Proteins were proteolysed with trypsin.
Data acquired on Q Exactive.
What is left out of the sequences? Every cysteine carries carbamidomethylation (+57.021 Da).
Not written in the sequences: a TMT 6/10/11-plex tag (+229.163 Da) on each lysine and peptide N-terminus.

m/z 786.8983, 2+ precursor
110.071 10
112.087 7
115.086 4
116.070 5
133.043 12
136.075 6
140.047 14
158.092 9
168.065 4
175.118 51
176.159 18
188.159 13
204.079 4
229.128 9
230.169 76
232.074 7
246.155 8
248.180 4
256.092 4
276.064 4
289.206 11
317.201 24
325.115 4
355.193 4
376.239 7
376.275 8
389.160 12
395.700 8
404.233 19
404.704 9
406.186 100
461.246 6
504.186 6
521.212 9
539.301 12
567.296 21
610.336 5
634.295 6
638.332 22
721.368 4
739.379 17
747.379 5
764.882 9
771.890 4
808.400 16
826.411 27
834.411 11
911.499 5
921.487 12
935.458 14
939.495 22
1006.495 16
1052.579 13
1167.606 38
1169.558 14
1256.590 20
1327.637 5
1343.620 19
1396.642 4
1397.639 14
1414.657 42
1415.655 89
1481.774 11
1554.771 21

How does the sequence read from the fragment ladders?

The uncharged mass of the precursor at m/z 786.8983 (2+) is 1571.782 Da.

y series (read from the C-terminus; start 19.018, water plus a proton):
y1 175.118: +156.100 = R
y2 246.155: +71.037 = A
y3 406.186: +160.031 = C(+57.02)
y4 521.212: +115.026 = D
y5 634.295: +113.083 = L/I
y6 747.379: +113.084 = L/I
y7 834.411: +87.032 = S
y8 935.458: +101.047 = T
y9 1006.495: +71.037 = A
y10 1169.558: +163.063 = Y
y11 1256.590: +87.032 = S
How far from the last y ion to MH+? 316.20 = S with the terminal +229.16

Reading from the N-terminal end, the b series starts at a proton (1.007):
b1 317.201: +316.194 = S with the terminal +229.16
b2 404.233: +87.032 = S
b3 567.296: +163.063 = Y
b4 638.332: +71.036 = A
b5 739.379: +101.047 = T
b6 826.411: +87.032 = S
b7 939.495: +113.084 = L/I
b8 1052.579: +113.084 = L/I
b9 1167.606: +115.027 = D
b10 1327.637: +160.031 = C(+57.02)
Remaining mass between the last b ion and MH+ - H2O: 227.14 = possibly A + R, or L/I + N, or Q + V (order not shown)

Calculated mass 1571.782 Da; matched peptide SSYATSLLDCAR. The masses do not tell L from I, so that choice is not read from the ladders.

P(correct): 99%
Interpreted peaks:
112.087  immonium R-NH3
133.043  immonium C(cam)
136.075  immonium Y
158.092  y(1)-NH3
175.118  y(1)
204.079  internal CA-CO
229.128  y(2)-NH3
230.169  whole tag
232.074  internal CA
246.155  y(2)
276.064  internal DC
289.206  a(1)
317.201  b(1)
376.239  a(2)
389.160  y(3)-NH3
404.233  b(2)
406.186  y(3)
504.186  y(4)-NH3
521.212  y(4)
539.301  a(3)
567.296  b(3)
610.336  a(4)
634.295  y(5)
638.332  b(4)
721.368  b(5)-H2O
739.379  b(5)
747.379  y(6)
808.400  b(6)-H2O
826.411  b(6)
834.411  y(7)
911.499  a(7)
921.487  b(7)-H2O
935.458  y(8)
939.495  b(7)
1006.495  y(9)
1052.579  b(8)
1167.606  b(9)
1169.558  y(10)
1256.590  y(11)
1327.637  b(10)